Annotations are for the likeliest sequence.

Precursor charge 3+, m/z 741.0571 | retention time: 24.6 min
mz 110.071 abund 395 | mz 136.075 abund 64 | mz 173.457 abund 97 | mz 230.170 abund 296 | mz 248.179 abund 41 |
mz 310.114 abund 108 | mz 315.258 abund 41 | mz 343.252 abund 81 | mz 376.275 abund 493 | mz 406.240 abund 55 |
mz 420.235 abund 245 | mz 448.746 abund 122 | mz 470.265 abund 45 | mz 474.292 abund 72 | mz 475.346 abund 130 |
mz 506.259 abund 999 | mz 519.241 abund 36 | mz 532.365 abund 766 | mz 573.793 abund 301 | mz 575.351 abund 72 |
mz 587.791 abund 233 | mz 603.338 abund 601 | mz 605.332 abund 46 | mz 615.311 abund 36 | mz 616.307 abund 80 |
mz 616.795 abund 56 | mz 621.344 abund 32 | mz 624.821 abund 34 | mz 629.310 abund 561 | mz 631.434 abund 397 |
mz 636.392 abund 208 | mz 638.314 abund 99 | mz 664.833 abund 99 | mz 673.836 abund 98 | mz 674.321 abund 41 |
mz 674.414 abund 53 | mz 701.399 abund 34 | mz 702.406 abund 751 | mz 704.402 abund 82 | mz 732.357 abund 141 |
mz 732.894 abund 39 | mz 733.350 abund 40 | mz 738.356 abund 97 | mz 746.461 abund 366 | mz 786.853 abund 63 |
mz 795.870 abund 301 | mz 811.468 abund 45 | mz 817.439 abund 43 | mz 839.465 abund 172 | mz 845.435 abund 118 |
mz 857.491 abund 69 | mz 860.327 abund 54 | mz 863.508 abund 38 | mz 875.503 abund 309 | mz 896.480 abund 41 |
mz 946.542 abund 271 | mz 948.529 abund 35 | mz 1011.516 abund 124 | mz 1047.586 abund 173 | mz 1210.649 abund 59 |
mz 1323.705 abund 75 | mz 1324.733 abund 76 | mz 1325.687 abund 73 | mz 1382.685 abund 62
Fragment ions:
mz,ion
110.071,immonium H
136.075,immonium Y
230.170,whole tag
310.114,internal-HGD
315.258,a1
343.252,b1
376.275,y1
420.235,b5++
448.746,b6++
474.292,b2
475.346,y2
506.259,b7++
532.365,y3
587.791,b8++
603.338,b3
629.310,b9-H2O++
631.434,y4
638.314,b9++
664.833,b10-H2O++
673.836,b10++
674.414,a4
702.406,b4
738.356,b11++
746.461,y5
795.870,b12++
811.468,a5
839.465,b5
857.491,y6-H2O
875.503,y6
896.480,b6
946.542,y7
1011.516,b7
1047.586,y8
1210.649,y9
1325.687,y10
Best match: [TMT6plex]-LMEVHGDYTAEDVGVK[TMT6plex]
Chance of being right: 0.99
Modified residues: a TMT 6/10/11-plex tag on the N-terminus and a TMT 6/10/11-plex tag on K16; Formula: C92[13C]8H159N21[15N]2O31S; Precursor error: -0.3 ppm; Matched intensity: 81%; Cleavages seen: 15 of 15; Observed mass: 2220.149 Da; Stretches of unproven order: none

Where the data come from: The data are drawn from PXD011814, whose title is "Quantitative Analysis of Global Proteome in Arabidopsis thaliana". Organism: Arabidopsis thaliana. The sample: material: seedling. The digest was prepared with trypsin. Instrument: Q Exactive, HCD.